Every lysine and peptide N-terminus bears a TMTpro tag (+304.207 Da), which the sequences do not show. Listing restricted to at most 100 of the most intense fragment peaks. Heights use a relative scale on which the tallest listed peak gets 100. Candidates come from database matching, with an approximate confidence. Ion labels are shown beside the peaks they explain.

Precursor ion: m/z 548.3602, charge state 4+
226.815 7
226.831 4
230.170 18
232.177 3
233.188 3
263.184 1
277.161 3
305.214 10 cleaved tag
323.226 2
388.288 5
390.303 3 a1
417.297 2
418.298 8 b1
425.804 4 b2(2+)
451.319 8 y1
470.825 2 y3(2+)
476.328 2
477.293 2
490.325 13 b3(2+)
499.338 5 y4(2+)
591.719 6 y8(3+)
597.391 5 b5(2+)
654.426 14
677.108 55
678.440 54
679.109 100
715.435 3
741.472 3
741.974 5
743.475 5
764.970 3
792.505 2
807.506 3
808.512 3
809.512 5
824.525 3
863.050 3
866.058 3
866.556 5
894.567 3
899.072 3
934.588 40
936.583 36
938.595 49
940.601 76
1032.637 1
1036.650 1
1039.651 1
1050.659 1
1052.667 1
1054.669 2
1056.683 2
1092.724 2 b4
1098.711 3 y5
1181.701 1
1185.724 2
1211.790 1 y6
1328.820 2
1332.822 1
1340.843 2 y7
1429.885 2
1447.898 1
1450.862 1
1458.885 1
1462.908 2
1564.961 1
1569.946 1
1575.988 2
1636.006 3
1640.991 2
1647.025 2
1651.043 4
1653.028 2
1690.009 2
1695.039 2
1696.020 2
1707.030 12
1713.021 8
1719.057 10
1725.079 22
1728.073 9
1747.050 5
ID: LKEITGGKK
Estimated probability: 0.90
Alternative assignments: none
Mods: only the fixed ones | Calculated monoisotopic mass: 2189.4254 Da | Intensity explained: 10% | Bond coverage: 7 of 8 | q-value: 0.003 | Measured neutral mass: 2189.412 Da | Residues the ladder does not order: G7-K8

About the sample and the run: The proteins were cleaved with trypsin. Instrument used: Orbitrap Fusion Lumos.